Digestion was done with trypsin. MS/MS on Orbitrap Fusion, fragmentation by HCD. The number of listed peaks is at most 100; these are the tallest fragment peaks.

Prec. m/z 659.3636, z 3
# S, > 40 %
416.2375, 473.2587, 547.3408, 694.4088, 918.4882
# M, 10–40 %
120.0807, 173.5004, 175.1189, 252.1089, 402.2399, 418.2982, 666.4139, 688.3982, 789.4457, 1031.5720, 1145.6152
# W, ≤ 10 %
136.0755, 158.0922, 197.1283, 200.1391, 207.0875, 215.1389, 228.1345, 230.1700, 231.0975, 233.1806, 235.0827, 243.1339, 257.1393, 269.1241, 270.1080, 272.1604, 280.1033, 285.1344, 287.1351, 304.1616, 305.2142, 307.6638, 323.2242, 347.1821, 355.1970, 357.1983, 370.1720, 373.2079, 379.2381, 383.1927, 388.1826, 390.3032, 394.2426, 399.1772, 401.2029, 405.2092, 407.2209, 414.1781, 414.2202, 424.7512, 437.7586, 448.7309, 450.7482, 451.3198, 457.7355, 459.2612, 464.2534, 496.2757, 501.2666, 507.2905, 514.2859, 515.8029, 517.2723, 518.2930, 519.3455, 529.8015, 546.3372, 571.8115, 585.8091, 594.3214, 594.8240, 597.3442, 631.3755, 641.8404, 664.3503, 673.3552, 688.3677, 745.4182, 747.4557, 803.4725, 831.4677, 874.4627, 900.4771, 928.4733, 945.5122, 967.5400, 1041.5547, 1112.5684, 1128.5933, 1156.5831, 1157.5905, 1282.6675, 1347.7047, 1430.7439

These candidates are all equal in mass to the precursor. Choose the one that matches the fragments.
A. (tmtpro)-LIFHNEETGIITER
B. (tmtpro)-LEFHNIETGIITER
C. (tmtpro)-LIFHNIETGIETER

B.

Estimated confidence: 99%
Peak annotations: F immonium 120.0807 | y1-NH3+ 158.0922 | y1+ 175.1189 | IT-H2O internal 197.1283 | NI-CO internal 200.1391 | IT internal 215.1389 | NI internal 228.1345 | ET internal 231.0975 | IE internal 243.1339 | HN internal 252.1089 | FH-CO internal 257.1393 | TGI internal 272.1604 | FH internal 285.1344 | y2-NH3+ 287.1351 | y2+ 304.1616 | cleaved tag 305.2142 | y3-NH3+ 388.1826 | a1+ 390.3032 | FHN internal 399.1772 | IETG internal 401.2029 | y3+ 405.2092 | EFH internal 414.1781 | b4++ 416.2375 | b1+ 418.2982 | b5-H2O++ 464.2534 | b5++ 473.2587 | y4-NH3+ 501.2666 | y4+ 518.2930 | a2+ 519.3455 | b6++ 529.8015 | b2+ 547.3408 | b7-NH3++ 585.8091 | b7++ 594.3214 | b7++ isotope 594.8240 | y5+ 631.3755 | y11++ 641.8404 | b9-H2O++ 664.3503 | a3+ 666.4139 | b9++ 673.3552 | y6+ 688.3982 | b3+ 694.4088 | y7+ 789.4457 | a4+ 803.4725 | b4+ 831.4677 | y8-H2O+ 900.4771 | y8+ 918.4882 | b5+ 945.5122 | y9+ 1031.5720 | y10-NH3+ 1128.5933 | y10+ 1145.6152 | y11+ 1282.6675